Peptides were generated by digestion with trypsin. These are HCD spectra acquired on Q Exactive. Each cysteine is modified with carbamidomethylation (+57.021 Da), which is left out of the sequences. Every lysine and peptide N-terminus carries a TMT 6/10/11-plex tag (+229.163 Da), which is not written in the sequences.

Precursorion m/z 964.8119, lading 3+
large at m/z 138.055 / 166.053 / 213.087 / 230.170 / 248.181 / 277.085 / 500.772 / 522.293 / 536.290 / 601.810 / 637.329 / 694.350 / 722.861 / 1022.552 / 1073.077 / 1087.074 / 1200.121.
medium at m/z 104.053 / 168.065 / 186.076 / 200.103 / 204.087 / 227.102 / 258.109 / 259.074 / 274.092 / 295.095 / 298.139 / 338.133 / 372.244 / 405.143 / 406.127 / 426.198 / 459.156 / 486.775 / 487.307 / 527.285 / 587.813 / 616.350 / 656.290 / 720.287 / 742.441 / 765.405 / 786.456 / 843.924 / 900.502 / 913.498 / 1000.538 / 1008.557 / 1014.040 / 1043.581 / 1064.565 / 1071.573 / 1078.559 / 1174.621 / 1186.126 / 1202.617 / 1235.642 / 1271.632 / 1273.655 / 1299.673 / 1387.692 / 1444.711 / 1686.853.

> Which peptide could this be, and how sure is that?
RLNEGNSAMANGIEKEPEAQEM[Oxidation]
Probability correct: 0.99
Other possibilities: -

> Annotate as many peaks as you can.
{"536.290": "b8++", "230.170": "tag ion", "166.053": "y1", "601.810": "b9++", "277.085": "y2-H2O", "722.861": "b12++", "694.350": "b11++", "1087.074": "b16++", "500.772": "b7++", "637.329": "b10++", "1200.121": "b18++", "1022.552": "b15++", "295.095": "y2", "227.102": "internal EP", "405.143": "y3-H2O", "1071.573": "b8", "298.139": "internal PEA", "720.287": "y6", "200.103": "internal AQ", "487.307": "internal EK", "1202.617": "b9", "426.198": "internal PEAQ", "1078.559": "b16-NH3++", "406.127": "y3-NH3", "843.924": "b14++", "104.053": "Imm-M", "527.285": "b8-H2O++", "1686.853": "b14", "1014.040": "b15-NH3++", "258.109": "internal QE", "913.498": "b6", "1273.655": "b10", "1043.581": "a8", "656.290": "y6-CH4SO", "1235.642": "b19++", "616.350": "internal EKE", "1444.711": "b12", "1387.692": "b11", "742.441": "b4", "1271.632": "y9-CH4SO", "1299.673": "b20++", "1000.538": "b7", "1174.621": "a9"}

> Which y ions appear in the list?
y1, y2 and y6.